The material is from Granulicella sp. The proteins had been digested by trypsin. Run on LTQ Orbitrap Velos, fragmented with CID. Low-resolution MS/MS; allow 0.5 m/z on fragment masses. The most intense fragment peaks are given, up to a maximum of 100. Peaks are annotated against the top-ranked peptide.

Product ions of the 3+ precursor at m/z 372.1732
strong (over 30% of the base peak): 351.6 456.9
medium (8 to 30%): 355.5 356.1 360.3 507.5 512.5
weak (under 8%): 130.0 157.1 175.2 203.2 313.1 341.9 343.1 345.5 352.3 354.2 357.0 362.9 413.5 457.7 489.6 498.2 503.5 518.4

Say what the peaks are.
y5^2 (356.1); y7^2 (456.9); y8^2 (507.5); y1-NH3 (130.0); y8-H2O^2 (498.2); a2 (175.2)

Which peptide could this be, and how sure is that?
TTSDYDREK
Confidence: confident, 98%

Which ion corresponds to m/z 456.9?
The signal at m/z 456.9 corresponds to y7^2, namely the last 7 residues (SDYDREK), charge 2+.